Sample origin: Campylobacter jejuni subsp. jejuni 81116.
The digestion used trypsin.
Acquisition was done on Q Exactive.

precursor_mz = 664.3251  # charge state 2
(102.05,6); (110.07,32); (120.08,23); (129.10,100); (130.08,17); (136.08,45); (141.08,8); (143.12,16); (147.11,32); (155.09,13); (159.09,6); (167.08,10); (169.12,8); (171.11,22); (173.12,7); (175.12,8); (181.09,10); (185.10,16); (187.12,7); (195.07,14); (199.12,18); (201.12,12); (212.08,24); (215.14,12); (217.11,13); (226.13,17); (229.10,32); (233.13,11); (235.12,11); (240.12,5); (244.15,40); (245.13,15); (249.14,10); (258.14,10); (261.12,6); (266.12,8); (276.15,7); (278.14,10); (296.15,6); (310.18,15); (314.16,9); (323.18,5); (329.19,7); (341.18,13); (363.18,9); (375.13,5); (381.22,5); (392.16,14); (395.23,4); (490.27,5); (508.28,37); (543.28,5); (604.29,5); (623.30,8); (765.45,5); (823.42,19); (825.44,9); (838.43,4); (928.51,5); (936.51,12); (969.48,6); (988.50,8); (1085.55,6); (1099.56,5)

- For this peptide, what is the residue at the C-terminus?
  Lysine (K)

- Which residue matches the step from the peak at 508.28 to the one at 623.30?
  The spacing comes out at 115.02. That corresponds to aspartate (D), residue mass 115.03.

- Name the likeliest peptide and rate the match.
  NNYLSLDPTYK (0.90)

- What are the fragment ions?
  310.18 y(2), 508.28 y(4), 623.30 y(5), 823.42 y(7), 936.51 y(8), 1099.56 y(9), 392.16 b(3), 129.10 y(1)-H2O, 490.27 y(4)-H2O, 375.13 b(3)-NH3, 136.08 immonium Y

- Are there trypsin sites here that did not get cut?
  No, none.

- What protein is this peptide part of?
  GMC family oxidoreductase (BGG17_09300, A0A5T0F960), residues 433 to 443 (not unique: other genes encoding it, 28).